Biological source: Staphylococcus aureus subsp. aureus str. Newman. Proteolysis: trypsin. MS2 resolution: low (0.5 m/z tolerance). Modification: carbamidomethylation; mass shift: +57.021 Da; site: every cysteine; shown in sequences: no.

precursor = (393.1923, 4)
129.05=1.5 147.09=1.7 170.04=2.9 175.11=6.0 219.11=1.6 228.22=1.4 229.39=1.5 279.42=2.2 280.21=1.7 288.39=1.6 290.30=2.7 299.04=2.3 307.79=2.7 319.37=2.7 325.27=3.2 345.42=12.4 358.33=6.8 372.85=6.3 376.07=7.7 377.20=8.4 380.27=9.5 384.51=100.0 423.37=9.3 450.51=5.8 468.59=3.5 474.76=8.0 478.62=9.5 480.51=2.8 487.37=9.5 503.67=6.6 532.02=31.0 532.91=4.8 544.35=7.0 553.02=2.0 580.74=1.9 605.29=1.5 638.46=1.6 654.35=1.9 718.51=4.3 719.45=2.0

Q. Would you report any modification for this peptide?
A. The answer is no.

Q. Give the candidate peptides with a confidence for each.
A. MHITNQEHDAFVK, probability 98%

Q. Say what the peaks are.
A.
423.37	y7 2+
544.35	y9 2+
478.62	y8-H2O 2+ or y8-NH3 2+
487.37	y8 2+ or b8-H2O 2+

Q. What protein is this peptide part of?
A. Lipid II:glycine glycyltransferase (femX, P0C1Q0), residues 4 to 16 (shared; other genes: 2).